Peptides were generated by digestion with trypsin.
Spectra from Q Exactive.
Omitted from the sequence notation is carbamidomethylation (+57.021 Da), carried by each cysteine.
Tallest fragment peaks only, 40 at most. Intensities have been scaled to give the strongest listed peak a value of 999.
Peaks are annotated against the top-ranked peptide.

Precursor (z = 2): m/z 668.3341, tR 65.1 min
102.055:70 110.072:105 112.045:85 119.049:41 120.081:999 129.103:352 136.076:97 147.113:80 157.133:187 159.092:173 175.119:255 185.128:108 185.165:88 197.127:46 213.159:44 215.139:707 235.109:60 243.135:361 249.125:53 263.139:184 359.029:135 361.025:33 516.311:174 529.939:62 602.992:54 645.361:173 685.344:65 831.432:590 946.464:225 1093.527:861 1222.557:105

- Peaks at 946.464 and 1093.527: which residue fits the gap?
  Spacing 147.063 -> phenylalanine (F), residue mass 147.068.

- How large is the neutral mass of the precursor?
  In daltons, 1334.654, from (m/z − 1.00728) × 2.

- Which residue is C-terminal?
  Arginine [R].

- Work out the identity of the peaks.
  175.119 -> y1 +R, 516.311 -> y4 +EIV, 645.361 -> y5 +E, 831.432 -> y6 +W, 946.464 -> y7 +D, 1093.527 -> y8 +F, 1222.557 -> y9 +E, 243.135 -> b2 +IE, 215.139 -> a2, 185.165 -> internal-IV-CO, 213.159 -> internal-IV, 102.055 -> imm(E), 120.081 -> imm(F), 159.092 -> imm(W)

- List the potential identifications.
  1) IEFDWEEIVR, 99%

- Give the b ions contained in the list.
  b2.

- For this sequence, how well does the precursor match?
  Calculated m/z: 668.3326; error: +2.2 ppm.

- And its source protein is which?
  UvrABC system protein B (uvrB, A0A0B7GWA5, Treponema phagedenis), residues 212 to 221 (not unique: other genes encoding it, 2).

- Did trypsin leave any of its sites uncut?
  No missed sites.